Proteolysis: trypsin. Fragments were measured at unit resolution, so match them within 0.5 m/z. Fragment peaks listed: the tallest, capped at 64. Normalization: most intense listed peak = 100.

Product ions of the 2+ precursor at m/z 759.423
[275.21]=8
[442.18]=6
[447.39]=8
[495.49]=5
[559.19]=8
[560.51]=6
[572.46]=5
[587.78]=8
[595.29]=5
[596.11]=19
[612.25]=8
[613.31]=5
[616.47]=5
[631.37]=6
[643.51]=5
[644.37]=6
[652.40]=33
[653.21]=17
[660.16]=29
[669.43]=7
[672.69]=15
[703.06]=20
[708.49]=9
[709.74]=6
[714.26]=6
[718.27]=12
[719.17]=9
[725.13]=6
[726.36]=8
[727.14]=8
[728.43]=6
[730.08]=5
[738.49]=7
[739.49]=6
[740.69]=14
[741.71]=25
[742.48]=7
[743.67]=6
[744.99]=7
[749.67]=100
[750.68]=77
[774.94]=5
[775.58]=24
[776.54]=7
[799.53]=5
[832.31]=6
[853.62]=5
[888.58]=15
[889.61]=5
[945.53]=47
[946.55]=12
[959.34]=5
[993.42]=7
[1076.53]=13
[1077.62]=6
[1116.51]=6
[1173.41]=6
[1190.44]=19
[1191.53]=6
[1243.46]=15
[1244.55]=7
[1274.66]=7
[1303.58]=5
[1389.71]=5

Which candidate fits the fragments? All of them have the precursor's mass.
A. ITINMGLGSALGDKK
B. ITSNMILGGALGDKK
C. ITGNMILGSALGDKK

Option A, ITINMGLGSALGDKK. Ion matches (b and y): 17 for A, 10 for B and 12 for C.

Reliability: 99%
Peak assignments: y_2 = 275.21 | b_4 = 442.18 | y_4 = 447.39 | y_5 = 560.51 | y_12 2+ = 596.11 | b_6-H2O = 612.25 | y_6 = 631.37 | y_13 2+ = 652.40 | y_14 2+ = 703.06 | y_7 = 718.27 | b_7-NH3 = 726.36 | y_8 = 775.58 | y_8 13C = 776.54 | y_9 = 888.58 | y_9 13C = 889.61 | y_10 = 945.53 | y_10 13C = 946.55 | y_11 = 1076.53 | y_11 13C = 1077.62 | y_12 = 1190.44 | y_12 13C = 1191.53 | b_13 = 1243.46 | b_13 13C = 1244.55 | y_13 = 1303.58